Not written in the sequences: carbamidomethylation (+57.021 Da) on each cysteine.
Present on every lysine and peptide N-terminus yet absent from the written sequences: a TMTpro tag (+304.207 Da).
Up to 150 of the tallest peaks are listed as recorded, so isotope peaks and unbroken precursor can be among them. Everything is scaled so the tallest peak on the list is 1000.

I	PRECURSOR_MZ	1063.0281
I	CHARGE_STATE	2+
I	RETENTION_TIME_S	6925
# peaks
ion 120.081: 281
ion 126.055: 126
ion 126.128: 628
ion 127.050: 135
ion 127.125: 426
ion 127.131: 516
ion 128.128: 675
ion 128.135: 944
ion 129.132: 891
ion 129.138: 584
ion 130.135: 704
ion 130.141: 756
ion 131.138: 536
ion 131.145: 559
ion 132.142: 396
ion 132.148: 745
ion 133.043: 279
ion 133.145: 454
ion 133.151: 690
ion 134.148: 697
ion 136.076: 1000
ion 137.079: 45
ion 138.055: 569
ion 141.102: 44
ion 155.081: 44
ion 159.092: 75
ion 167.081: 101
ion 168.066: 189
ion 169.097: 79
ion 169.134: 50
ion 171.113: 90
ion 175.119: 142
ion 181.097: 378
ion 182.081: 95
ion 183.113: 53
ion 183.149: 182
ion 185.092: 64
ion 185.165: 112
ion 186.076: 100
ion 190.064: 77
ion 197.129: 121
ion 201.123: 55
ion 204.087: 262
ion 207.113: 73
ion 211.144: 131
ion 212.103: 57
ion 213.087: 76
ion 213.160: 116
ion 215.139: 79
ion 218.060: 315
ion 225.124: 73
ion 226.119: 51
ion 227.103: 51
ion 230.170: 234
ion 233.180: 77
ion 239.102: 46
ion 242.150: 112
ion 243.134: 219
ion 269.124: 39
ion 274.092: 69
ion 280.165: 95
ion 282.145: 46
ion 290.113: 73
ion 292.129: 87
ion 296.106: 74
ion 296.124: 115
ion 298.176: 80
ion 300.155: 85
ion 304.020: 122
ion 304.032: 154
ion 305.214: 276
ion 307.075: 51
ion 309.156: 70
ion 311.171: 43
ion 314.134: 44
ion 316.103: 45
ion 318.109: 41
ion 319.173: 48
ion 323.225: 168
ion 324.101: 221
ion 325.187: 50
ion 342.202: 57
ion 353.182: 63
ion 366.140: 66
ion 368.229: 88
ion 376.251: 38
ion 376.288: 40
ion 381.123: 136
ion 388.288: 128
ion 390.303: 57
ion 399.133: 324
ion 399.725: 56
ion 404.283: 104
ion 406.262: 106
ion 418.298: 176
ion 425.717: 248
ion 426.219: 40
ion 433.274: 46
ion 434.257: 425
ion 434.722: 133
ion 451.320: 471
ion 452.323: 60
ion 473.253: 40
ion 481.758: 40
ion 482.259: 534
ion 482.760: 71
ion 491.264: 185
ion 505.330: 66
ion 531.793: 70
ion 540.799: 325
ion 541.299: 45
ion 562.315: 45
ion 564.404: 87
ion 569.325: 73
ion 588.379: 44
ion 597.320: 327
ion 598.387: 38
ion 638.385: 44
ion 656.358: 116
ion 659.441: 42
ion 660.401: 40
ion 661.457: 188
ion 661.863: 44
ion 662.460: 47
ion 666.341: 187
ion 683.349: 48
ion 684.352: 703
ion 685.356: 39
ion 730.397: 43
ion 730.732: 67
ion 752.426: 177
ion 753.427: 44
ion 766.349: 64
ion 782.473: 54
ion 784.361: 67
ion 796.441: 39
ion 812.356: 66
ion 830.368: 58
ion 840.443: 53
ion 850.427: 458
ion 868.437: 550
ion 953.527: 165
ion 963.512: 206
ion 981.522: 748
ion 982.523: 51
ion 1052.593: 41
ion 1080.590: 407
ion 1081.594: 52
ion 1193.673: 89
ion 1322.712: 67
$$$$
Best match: EYSPSLVLELGAYCGY 99%
Molecular formula: C91[13C]7H146N18[15N]2O30S
Explained intensity: 62%
Cleavages seen: 11 of 15
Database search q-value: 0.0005
Cleavage: one end was not made by the enzyme
Residues the ladder does not order: P4-S5, L10-Y13
Peak labels: 136.076: imm(Y), 128.135: tag reporter, 129.132: tag reporter, 130.141: tag reporter, 981.522: b6, 132.148: tag reporter, 130.135: tag reporter, 684.352: b3, 134.148: tag reporter, 133.151: tag reporter, 128.128: tag reporter, 126.128: tag reporter, 129.138: tag reporter, 131.145: tag reporter, 868.437: b5, 131.138: tag reporter, 127.131: tag reporter, 850.427: b5-18, 133.145: tag reporter, 127.125: tag reporter, 434.257: b1, 1080.590: b7, 132.142: tag reporter, 597.320: b2, 399.133: y3, 133.043: imm(C(cam)), 305.214: tag ion, 963.512: b6-18, 666.341: b3-18, 953.527: a6, 381.123: y3-18, 656.358: a3, 242.150: int. LGA, 406.262: a1, 280.165: int. PSL-18, 182.081: y1, 1193.673: b8, 292.129: int. GAY, 300.155: int. ELG, 298.176: int. PSL, 569.325: a2, 1322.712: b9, 342.202: int. VLE, 840.443: a5, 1081.594: b7 13C, 982.523: b6 13C, 239.102: y2, 282.145: int. ELG-18, 137.079: imm(Y) 13C, 1052.593: a7, 685.356: b3 13C

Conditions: The sample was taken from Rattus norvegicus. Sample conditions: strain: Wistar (RjHan:WI), male; material: liver; fraction: 2. Cleaved with trypsin. Instrument = Q Exactive HF; fragmentation = HCD.